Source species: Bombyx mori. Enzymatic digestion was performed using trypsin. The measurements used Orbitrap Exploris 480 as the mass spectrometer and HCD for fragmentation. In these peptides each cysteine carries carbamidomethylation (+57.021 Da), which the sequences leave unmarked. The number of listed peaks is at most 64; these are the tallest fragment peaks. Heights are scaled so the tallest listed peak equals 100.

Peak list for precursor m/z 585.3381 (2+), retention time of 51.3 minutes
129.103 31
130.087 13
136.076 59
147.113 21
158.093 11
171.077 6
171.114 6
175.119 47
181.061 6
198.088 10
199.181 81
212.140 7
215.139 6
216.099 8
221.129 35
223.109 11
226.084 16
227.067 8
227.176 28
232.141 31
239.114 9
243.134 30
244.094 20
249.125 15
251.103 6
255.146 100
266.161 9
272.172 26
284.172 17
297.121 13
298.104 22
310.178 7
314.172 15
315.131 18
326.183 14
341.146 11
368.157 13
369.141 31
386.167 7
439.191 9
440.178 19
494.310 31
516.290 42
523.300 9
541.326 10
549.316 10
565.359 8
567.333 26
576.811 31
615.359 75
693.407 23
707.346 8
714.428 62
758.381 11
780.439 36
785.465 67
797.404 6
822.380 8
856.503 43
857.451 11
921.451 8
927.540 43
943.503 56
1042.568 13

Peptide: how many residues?
Peptide length = 11 residues.

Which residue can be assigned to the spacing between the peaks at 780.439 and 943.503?
gap=163.064; residue=tyrosine (Y); residue mass=163.063

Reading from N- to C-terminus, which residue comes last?
Lysine (K).

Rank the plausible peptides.
LIYSGAAPLHK, 99%

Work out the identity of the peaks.
129.10 y1-H2O; 130.09 y1-NH3; 136.08 Y immonium; 147.11 y1; 198.09 int SGA-H2O; 199.18 a2; 216.10 int SGA; 227.18 b2; 266.16 y2-H2O; 284.17 y2; 494.31 y4; 693.41 y7; 780.44 y8; 943.50 y9

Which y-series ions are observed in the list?
y1, y2, y4, y7, y8 and y9.

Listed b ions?
b2.

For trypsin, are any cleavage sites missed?
No.